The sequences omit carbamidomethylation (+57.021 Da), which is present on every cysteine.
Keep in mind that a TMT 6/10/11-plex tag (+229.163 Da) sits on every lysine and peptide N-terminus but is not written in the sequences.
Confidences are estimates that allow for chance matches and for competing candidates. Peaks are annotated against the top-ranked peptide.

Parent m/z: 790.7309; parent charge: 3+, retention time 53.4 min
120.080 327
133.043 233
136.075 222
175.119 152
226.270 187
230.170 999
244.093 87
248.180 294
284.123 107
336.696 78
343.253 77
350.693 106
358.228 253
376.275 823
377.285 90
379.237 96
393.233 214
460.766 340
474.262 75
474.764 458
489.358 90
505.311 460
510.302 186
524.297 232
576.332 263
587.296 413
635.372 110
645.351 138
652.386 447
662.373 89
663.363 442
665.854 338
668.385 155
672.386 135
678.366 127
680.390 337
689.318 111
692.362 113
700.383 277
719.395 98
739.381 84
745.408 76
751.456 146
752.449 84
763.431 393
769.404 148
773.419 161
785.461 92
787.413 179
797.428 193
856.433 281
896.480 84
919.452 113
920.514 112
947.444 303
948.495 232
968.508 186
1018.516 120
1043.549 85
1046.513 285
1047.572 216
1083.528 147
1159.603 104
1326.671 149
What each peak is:
F immonium	120.080
C(cam) immonium	133.043
cleaved tag	230.170
y1	376.275
y2	505.311
b5	587.296
y3	652.386
a6	672.386
b6	700.383
y4	751.456
b7-H2O	769.404
b7	787.413
a8	919.452
b8	947.444
y6	968.508
a9	1018.516
b9	1046.513
y7	1083.528
b10	1159.603
First choice: EGGGGISCVLQDGCVFEK
Confidence: secure
Modifications: only the fixed ones; Formula: C95[13C]8H166N24[15N]2O33S2; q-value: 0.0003; Protein's organism: Homo sapiens; Order not shown by the fragments: E1-G5, G13-C14

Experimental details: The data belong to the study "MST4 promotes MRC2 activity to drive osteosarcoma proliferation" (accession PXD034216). Biological source: Homo sapiens. Conditions of this sample: strain: SaOS-2; material: osteosarcoma cells; tmt mix: MST4 overexpression and empty vector control, three replicates each. Proteins were subjected to digestion with trypsin. The instrument was Orbitrap Fusion, and the fragmentation method was HCD.